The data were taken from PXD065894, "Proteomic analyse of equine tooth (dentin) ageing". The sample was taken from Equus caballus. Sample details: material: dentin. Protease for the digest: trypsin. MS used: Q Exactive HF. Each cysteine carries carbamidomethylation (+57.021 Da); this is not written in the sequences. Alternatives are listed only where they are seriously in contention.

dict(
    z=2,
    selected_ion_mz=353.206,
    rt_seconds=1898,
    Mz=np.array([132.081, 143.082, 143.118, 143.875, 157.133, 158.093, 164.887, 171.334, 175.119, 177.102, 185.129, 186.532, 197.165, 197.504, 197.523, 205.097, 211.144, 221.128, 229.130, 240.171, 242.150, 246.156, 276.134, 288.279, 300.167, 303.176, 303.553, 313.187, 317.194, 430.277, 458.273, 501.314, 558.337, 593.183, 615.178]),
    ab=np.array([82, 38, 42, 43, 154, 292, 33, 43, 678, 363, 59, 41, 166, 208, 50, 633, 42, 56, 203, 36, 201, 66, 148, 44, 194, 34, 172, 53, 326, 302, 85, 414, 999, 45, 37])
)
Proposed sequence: FGALAAR
ID confidence: near certain, 99%
Mods: none; Elemental formula: C32H52N10O8; Theoretical neutral mass: 704.3970 Da; Intensity explained: 80%; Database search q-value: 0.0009; Protein match: HHIP like 1 (HHIPL1, F6SQN2); Species: Equus caballus
Fragment annotation:
int AA: 143.082
int AL-28: 157.133
y1-17: 158.093
y1: 175.119
a2: 177.102
int AL: 185.129
b2: 205.097
y2-17: 229.130
int GAL: 242.150
y2: 246.156
b3: 276.134
y3-17: 300.167
int GALA: 313.187
y3: 317.194
y4: 430.277
y5: 501.314
y6: 558.337